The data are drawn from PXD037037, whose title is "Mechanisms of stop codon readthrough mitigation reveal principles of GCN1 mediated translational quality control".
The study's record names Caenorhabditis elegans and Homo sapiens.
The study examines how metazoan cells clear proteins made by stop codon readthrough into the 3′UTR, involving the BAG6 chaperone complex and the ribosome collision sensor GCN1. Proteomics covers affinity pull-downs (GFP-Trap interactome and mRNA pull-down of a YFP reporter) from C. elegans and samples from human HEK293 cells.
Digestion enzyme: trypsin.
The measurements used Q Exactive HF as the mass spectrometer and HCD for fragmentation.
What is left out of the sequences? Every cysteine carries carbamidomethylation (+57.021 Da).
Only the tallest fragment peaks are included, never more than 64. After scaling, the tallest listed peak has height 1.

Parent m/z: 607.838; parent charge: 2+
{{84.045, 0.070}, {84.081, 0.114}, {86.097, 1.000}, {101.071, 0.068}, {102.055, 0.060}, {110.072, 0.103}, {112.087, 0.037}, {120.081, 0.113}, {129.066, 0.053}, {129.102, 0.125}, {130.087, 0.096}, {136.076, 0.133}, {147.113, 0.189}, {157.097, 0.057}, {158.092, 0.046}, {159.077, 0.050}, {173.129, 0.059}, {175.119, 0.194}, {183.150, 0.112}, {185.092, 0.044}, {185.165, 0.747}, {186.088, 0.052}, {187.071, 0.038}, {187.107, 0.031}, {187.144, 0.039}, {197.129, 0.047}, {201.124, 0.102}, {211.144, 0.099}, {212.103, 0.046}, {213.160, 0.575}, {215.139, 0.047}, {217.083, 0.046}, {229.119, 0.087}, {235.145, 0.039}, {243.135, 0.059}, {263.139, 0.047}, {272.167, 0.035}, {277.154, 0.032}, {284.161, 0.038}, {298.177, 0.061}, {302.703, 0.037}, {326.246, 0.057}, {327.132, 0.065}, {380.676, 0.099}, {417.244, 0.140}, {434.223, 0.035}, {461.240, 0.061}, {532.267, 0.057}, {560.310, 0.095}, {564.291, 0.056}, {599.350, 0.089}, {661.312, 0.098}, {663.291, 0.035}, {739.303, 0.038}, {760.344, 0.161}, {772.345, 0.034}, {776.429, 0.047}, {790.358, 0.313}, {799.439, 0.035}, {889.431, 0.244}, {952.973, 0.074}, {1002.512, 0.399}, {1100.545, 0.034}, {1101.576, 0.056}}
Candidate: IVLVEEDLER (99%)
Mods: none | Monoisotopic mass: 1213.6554 Da | Share of listed intensity explained: 60% | Bond coverage: 8 of 9 | Protein: Tropomyosin isoforms c/e (lev-11, Q27249) | Taxon: Caenorhabditis elegans | Observed mass: 1213.661 Da | Residues whose order the peaks leave open: L8-E9
Peak annotations: {"86.097": "Imm-L/I", "185.165": "a2", "213.160": "b2", "1002.512": "y8", "790.358": "y6", "889.431": "y7", "175.119": "y1", "417.244": "y3", "201.124": "int. VE-CO", "661.312": "y5", "229.119": "int. VE", "84.045": "Imm-E-H2O", "102.055": "Imm-E", "243.135": "int. LE", "532.267": "y4", "326.246": "b3", "1101.576": "y9", "215.139": "int. LE-CO", "158.092": "y1-NH3", "112.087": "Imm-R-NH3", "772.345": "y6-H2O"}